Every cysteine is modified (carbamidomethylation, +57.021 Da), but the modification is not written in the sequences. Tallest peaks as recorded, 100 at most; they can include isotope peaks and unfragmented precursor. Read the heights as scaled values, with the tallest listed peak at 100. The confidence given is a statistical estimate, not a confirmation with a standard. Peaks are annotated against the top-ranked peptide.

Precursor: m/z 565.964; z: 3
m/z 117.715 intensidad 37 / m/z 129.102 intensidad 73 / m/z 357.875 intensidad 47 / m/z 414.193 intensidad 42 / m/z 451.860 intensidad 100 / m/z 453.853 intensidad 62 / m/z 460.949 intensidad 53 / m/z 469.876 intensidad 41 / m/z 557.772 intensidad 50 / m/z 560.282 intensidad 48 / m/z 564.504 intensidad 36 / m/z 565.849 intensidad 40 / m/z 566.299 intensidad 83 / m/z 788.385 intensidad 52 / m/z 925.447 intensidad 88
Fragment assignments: 788.385 (y7) | 925.447 (y8) | 560.282 (p-NH3+++)
Proposed peptides: {"KTNQTVVHEDNAAIR": "low"}
Neutral mass: 1694.870 Da

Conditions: Sample species: Bacillus atrophaeus ATCC 9372. Conditions of this sample: strain: ATCC 9372; material: spores; extract: SDS-PAGE single band, trypsin digest. Digestion was done with trypsin. Instrument: Q Exactive HF.